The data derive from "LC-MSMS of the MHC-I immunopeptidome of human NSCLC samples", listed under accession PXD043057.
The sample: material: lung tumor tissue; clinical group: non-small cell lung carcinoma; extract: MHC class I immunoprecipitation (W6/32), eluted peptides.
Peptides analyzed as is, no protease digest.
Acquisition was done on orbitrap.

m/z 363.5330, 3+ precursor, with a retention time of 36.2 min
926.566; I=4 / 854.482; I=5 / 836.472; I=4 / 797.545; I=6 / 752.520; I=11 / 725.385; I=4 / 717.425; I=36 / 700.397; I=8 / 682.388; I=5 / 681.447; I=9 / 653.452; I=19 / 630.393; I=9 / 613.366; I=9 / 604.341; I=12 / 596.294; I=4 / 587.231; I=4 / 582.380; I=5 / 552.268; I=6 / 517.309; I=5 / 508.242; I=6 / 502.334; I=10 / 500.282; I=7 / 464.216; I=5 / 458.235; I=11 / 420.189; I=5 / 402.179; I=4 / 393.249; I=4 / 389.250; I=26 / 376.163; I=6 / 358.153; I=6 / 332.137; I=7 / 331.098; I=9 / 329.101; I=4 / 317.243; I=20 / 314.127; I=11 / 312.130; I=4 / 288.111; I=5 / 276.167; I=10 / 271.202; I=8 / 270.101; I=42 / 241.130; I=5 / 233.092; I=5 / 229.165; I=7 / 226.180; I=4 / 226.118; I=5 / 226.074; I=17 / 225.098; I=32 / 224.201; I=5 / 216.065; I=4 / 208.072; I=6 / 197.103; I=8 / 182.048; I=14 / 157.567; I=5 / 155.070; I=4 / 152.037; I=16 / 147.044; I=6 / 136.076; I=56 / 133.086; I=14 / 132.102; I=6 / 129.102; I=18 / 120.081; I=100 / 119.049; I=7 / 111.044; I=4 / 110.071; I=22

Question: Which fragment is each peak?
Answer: 110.07 immonium H, 120.08 immonium F, 132.10 y1+, 312.13 int. SHS, 389.25 y3+, 502.33 y4+, 613.37 y5-NH3+, 630.39 y5+, 700.40 y6-NH3+, 717.43 y6+, 836.47 y7-H2O+, 854.48 y7+

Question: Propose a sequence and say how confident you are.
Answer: FSHSQITRL (prob. 99%)

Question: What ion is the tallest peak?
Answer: At m/z 120.081: immonium F, corresponding to the immonium ion of phenylalanine.

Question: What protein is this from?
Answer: Calcineurin B homologous protein 1 (CHP1, Q99653), residues 23 to 31.